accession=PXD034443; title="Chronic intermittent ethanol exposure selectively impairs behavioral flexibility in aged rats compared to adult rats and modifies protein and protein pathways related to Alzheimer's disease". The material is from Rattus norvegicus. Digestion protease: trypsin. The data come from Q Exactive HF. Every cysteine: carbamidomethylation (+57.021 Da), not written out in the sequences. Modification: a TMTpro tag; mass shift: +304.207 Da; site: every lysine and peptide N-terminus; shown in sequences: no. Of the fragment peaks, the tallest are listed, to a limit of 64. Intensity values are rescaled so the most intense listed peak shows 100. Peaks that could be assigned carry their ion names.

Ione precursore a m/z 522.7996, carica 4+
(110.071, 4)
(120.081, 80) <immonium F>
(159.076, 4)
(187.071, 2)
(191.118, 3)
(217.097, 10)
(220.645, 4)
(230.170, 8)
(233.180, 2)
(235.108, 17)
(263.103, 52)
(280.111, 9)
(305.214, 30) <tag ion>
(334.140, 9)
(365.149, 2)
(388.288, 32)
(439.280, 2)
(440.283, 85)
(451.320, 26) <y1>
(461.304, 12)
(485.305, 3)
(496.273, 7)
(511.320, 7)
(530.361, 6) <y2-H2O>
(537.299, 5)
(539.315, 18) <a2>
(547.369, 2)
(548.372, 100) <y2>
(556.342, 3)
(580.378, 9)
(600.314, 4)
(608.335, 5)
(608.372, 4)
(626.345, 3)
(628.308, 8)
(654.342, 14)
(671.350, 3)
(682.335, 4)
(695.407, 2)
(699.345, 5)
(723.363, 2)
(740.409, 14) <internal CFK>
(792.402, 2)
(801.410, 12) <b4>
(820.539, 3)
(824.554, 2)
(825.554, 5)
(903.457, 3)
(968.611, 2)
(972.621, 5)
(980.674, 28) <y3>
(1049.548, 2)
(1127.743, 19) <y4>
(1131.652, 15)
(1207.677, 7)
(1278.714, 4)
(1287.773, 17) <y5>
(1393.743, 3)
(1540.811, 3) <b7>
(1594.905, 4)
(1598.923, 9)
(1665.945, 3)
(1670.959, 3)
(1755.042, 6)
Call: FDAYCFKPK 99%
Modified residues: only the fixed ones; Molecular formula: C80[13C]21H153N15[15N]6O23S; Monoisotopic mass: 2087.1696 Da; Error: -0.1 ppm; Explained intensity: 45%; Bond coverage: 5 of 8; Measured neutral mass: 2087.169 Da; Order not shown by the fragments: F1-Y4